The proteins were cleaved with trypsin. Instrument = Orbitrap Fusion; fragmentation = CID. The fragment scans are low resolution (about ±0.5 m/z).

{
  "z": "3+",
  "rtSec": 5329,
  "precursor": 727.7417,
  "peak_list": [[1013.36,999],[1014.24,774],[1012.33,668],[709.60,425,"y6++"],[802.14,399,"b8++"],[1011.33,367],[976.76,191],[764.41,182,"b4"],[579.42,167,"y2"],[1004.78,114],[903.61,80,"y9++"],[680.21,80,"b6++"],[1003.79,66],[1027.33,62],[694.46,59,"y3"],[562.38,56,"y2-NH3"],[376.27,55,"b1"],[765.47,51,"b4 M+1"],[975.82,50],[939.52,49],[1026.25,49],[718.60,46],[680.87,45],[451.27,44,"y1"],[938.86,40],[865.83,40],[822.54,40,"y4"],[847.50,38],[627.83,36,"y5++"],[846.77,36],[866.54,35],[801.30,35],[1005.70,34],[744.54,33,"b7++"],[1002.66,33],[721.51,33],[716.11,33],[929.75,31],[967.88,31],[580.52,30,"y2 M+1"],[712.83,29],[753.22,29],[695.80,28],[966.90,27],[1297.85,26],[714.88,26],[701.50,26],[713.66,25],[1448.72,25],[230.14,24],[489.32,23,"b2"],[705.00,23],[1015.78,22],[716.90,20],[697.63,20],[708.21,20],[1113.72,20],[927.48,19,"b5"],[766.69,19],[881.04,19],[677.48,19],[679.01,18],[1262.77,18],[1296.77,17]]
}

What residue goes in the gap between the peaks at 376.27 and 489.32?
Gap: 113.05 | Match: leucine or isoleucine (L/I) | Residue mass: 113.08

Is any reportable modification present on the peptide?
Yes; a TMTpro tag on the N-terminus, carbamidomethylation on C3, a TMTpro tag on K6 and a TMTpro tag on K10.

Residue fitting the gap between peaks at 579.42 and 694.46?
Observed difference: 115.04. Matching residue: aspartate (D). Residue mass: 115.03.

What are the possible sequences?
[TMTpro]-ALC[Carbamidomethyl]DYK[TMTpro]QDQK[TMTpro]
How sure: very high

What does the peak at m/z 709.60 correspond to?
Ion y6++ is the peak at m/z 709.60: the last 6 residues (YKQDQK), charge 2+.

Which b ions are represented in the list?
b1, b2, b4, b5, b6, b7 and b8.

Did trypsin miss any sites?
missed=1; after K6.

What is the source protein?
Desmoplakin (DSP, P15924), residues 465 to 474.